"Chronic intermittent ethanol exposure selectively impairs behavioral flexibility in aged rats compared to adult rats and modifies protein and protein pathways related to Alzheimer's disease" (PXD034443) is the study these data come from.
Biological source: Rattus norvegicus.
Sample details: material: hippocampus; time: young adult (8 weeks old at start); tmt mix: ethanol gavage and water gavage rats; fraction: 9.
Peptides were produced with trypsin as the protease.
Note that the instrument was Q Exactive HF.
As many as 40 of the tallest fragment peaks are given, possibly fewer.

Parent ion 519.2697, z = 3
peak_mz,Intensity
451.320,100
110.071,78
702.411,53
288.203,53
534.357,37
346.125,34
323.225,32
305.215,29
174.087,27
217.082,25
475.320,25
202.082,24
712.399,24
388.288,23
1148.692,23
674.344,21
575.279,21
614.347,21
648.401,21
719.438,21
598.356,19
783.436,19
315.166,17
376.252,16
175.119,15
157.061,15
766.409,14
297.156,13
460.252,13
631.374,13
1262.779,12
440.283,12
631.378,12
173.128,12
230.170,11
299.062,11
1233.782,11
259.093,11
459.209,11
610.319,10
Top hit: NSLSEEIANM(ox)K(tmtpro)
Probability correct: 99%
Mods: oxidation on M10 and a TMTpro tag on K11; Chemical formula: C58[13C]7H111N15[15N]2O24S; Mass error: -0.7 ppm; Matched intensity: 43%; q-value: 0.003; Stretches of unproven order: N1-S2, S4-I7
Fragment annotation:
  174.087 a2
  202.082 b2
  297.156 b3-H2O
  305.215 whole tag
  315.166 b3
  346.125 SEE internal
  451.320 y1
  459.209 LSEE internal
  534.357 y2-CH4SO
  598.356 y2
  648.401 y3-CH4SO
  712.399 y3
  719.438 y4-CH4SO
  766.409 y4-NH3
  783.436 y4